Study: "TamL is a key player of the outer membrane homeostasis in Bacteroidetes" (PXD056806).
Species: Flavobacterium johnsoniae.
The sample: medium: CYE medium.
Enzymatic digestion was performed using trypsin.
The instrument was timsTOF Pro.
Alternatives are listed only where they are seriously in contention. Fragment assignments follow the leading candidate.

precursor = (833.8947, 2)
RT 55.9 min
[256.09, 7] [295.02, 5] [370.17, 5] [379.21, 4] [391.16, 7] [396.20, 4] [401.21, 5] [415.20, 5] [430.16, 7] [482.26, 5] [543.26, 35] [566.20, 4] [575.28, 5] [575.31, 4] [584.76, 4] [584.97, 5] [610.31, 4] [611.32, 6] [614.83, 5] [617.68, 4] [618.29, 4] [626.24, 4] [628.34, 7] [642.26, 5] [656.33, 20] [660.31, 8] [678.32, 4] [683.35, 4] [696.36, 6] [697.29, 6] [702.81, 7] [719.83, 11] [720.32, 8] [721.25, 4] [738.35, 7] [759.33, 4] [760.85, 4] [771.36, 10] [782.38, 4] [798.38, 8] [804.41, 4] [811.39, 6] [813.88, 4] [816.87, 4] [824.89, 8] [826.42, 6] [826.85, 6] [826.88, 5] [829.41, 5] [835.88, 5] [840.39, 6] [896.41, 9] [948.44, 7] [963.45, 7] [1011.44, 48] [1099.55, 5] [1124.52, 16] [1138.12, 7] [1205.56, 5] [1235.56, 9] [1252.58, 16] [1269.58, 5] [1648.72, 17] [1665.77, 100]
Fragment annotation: 415.20: b3, 543.26: b4, 575.28: y5, 618.29: y11-NH3++, 628.34: a5, 656.33: b5, 719.83: y12++, 720.32: y6-H2O, 738.35: y6, 771.36: b6, 824.89: parent-H2O++, 896.41: y8, 1011.44: y9, 1124.52: y10, 1235.56: y11-NH3, 1252.58: y11
Best candidate: IDWQLN[Deamidated]GTYNGEQK - 99%
PTMs: deamidation on N6 | Calculated mass: 1665.7635 Da | Backbone bonds with an ion: 7 of 13 | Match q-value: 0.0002 | From protein: Outer membrane receptor for ferrienterochelin and colicins (SAMN05444388_102341, A0A1M5J1B1) | Precursor neutral mass: 1665.775 Da | Order not fixed by the main ion series: I1-D2, G7-T8, N10-K14